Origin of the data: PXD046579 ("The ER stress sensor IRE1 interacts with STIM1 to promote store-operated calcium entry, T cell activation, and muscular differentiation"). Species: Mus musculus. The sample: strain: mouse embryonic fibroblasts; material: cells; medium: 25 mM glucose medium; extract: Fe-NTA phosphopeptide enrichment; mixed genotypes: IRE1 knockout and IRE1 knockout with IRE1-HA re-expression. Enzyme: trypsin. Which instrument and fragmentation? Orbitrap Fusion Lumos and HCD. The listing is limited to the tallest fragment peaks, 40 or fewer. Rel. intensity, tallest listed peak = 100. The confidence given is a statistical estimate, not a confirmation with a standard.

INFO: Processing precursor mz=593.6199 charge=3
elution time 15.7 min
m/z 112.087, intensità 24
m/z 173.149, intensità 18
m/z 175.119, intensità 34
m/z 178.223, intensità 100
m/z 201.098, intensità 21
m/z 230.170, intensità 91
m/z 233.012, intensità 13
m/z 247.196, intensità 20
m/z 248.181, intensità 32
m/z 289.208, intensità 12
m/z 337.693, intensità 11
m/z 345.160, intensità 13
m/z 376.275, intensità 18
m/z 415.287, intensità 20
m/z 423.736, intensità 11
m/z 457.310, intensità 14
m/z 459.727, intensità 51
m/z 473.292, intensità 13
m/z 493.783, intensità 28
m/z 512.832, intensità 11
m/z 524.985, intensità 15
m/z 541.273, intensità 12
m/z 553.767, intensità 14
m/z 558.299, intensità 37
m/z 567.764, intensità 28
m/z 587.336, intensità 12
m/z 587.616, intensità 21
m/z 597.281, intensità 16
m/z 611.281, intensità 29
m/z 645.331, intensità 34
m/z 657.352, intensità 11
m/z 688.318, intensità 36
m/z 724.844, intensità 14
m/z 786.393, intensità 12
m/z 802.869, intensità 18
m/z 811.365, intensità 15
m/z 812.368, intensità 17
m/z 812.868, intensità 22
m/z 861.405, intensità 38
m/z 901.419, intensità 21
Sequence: (+229.16)-SSGGREDSESPGTQR
Probability correct: 90%
Other contenders: nothing close
Mods: a TMT 6/10/11-plex tag on the N-terminus | Molecular formula: C66[13C]4H116N23[15N]O30 | Calculated monoisotopic mass: 1777.8394 Da | Precursor error: -0.8 ppm | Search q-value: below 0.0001 | From protein: Jupiter microtubule associated homolog 1 (Jpt1, P97825) | Residues: 70-84 | Neutral mass: 1777.838 Da
Interpreted peaks:
175.119 y(1)
558.299 y(5)
645.331 y(6)
861.405 y(8)
337.693 b(5)^2
459.727 b(7)^2
567.764 b(9)^2
611.281 b(10)^2
688.318 b(12)^2
802.869 b(14)^2
541.273 y(5)-17
657.352 b(5)-17
786.393 b(6)-17
901.419 b(7)-17
289.208 a(1)
587.616 prec-18^3
112.087 immonium R-17
230.170 intact tag